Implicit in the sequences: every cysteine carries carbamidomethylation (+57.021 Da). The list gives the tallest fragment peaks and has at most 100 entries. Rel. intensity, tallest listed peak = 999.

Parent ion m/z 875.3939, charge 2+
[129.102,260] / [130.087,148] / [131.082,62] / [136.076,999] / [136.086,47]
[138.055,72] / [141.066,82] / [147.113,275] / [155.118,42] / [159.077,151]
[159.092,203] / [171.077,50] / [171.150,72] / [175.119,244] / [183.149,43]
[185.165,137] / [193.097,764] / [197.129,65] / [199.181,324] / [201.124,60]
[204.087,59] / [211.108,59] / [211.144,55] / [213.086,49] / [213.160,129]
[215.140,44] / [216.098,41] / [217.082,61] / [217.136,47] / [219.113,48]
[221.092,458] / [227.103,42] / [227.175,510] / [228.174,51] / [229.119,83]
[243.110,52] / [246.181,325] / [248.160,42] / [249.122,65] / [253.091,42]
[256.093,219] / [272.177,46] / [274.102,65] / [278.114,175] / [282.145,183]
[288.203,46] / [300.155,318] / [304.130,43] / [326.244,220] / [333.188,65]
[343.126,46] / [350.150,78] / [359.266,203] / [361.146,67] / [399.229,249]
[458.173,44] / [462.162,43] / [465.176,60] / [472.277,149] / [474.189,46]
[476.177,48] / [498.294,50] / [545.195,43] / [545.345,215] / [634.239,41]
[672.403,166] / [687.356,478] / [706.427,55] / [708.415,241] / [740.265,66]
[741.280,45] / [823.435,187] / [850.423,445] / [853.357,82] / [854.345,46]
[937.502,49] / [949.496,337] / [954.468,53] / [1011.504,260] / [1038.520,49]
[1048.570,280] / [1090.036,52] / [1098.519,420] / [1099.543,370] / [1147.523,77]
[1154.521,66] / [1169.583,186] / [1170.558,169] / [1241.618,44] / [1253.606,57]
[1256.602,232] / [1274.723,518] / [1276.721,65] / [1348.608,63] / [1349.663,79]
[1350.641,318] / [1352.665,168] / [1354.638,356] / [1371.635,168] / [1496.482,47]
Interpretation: GYGTDSASGMDYWIVK
Est. probability: 99%
Molecular formula: C78H112N18O26S | Error: +0.9 ppm | Intensity explained: 41% | Cleavages seen: 14 of 15
Matched peaks: y1-H2O = 129.10, y1-NH3 = 130.09, Y immonium = 136.08, y1 = 147.11, W immonium = 159.09, a2 = 193.10, internal ASG = 216.10, b2 = 221.09, y2 = 246.18, internal GTD-H2O = 256.09, internal GTD = 274.10, b3 = 278.11, y3 = 359.27, b4-H2O = 361.15, internal DYW = 465.18, b5-H2O = 476.18, y4 = 545.35, b7-H2O = 634.24, y5 = 708.42, y6 = 823.44, y7 = 954.47, y8 = 1011.50, y9 = 1098.52, y10 = 1169.58, y11 = 1256.60, y12 = 1371.64

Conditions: Source organism: Homo sapiens. Sample conditions: material: colon mucosa biopsy (sigmoid); clinical group: ulcerative colitis (non-inflamed tissue); method: nanoLC C18, Q Exactive Plus, positive DDA, label-free. Frag. method: HCD.